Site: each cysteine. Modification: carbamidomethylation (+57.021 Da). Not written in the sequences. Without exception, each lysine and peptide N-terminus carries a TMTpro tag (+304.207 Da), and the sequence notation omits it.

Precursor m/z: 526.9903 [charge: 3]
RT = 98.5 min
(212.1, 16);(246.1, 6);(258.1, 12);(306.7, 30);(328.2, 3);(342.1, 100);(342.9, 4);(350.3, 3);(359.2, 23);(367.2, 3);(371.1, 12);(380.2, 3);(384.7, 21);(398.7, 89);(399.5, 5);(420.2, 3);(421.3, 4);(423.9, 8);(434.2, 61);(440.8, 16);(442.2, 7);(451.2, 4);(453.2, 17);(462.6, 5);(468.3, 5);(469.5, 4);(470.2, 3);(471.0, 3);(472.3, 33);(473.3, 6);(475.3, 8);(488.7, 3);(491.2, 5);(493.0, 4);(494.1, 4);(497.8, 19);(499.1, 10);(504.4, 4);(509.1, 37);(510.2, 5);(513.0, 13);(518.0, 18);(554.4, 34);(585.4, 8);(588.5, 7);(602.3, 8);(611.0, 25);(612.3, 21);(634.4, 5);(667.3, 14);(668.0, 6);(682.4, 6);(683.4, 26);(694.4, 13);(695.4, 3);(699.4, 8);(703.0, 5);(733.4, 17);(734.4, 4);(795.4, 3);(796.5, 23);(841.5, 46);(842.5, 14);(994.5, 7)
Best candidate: TLDVFNIILAR
Assignment confidence: confident, 99%
Mods: only the fixed ones
Chemical formula: C67[13C]7H124N16[15N]2O19
Theoretical neutral mass: 1577.9466 Da
Error: +1.6 ppm
Share of listed intensity explained: 25%
Cleavages seen: 8 of 10
Species: Homo sapiens
Assigned peaks:
(212.1, 16) none;(246.1, 6) y2;(258.1, 12) none;(306.7, 30) none;(328.2, 3) none;(342.1, 100) none;(342.9, 4) none;(350.3, 3) y6²⁺;(359.2, 23) y3;(367.2, 3) none;(371.1, 12) none;(380.2, 3) none;(384.7, 21) none;(398.7, 89) none;(399.5, 5) none;(420.2, 3) none;(421.3, 4) none;(423.9, 8) y7²⁺;(434.2, 61) none;(440.8, 16) b5²⁺;(442.2, 7) none;(451.2, 4) none;(453.2, 17) none;(462.6, 5) none;(468.3, 5) none;(469.5, 4) none;(470.2, 3) none;(471.0, 3) none;(472.3, 33) y4;(473.3, 6) none;(475.3, 8) none;(488.7, 3) none;(491.2, 5) a2;(493.0, 4) none;(494.1, 4) none;(497.8, 19) b6²⁺;(499.1, 10) none;(504.4, 4) none;(509.1, 37) none;(510.2, 5) none;(513.0, 13) none;(518.0, 18) none;(554.4, 34) b7²⁺;(585.4, 8) y5;(588.5, 7) none;(602.3, 8) none;(611.0, 25) b8²⁺;(612.3, 21) none;(634.4, 5) b3;(667.3, 14) b9²⁺;(668.0, 6) none;(682.4, 6) none;(683.4, 26) none;(694.4, 13) none;(695.4, 3) none;(699.4, 8) y6;(703.0, 5) b10²⁺;(733.4, 17) b4;(734.4, 4) b4 13C;(795.4, 3) none;(796.5, 23) none;(841.5, 46) none;(842.5, 14) none;(994.5, 7) b6

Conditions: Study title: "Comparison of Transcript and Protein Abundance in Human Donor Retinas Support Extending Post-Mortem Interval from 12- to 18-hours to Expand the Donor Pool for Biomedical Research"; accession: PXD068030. The analysed material came from Homo sapiens. Sample conditions: material: retina (macular punch inferior to fovea); mixed in multiplex: post-mortem interval 12 h and 18 h, 7 donors; fraction: high pH fraction 35% acetonitrile. Enzymatic digestion was performed using trypsin. Acquired on Orbitrap Eclipse with CID. MS2 resolution: low (0.5 m/z tolerance).